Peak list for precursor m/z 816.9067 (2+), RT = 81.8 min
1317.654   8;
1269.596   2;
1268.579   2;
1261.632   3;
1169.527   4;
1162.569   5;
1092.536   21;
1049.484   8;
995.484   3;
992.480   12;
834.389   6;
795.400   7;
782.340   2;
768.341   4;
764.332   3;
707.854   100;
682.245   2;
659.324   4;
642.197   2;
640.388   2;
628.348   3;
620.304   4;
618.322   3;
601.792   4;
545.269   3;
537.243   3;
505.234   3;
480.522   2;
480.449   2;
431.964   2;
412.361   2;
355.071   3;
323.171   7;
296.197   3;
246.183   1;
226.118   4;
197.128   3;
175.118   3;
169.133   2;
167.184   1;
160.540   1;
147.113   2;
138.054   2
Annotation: 147.113 [y1 +K], 246.183 [y2 +V], 795.400 [y6], 995.484 [y8 +AE], 1092.536 [y9 +P], 1317.654 [y11 +PQ], 659.324 [y11^2], 707.854 [y12^2 +P], 601.792 [y10-H2O^2], 226.118 [int. PQ], 323.171 [int. PPQ], 620.304 [int. PPQPAE]
First choice: FAPPQPAEPW[Dioxidation]SFVK (strong, 85%)
PTMs: dioxidation on W10
Elemental formula: C79H109N17O21
Theoretical neutral mass: 1631.7984 Da
Intensity explained: 62%
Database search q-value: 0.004
Measured neutral mass: 1631.799 Da
Residues the ladder does not order: F1-A2, P4-Q5, A7-E8, P9-F12

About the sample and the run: The origin of the sample is Sus scrofa. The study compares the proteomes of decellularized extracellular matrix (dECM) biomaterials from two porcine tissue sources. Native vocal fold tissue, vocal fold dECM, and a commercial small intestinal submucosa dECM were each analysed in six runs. Sample conditions: material: small intestinal submucosa; treatment: decellularized (commercial). Protease used: trypsin. The instrument in this experiment was Orbitrap Fusion.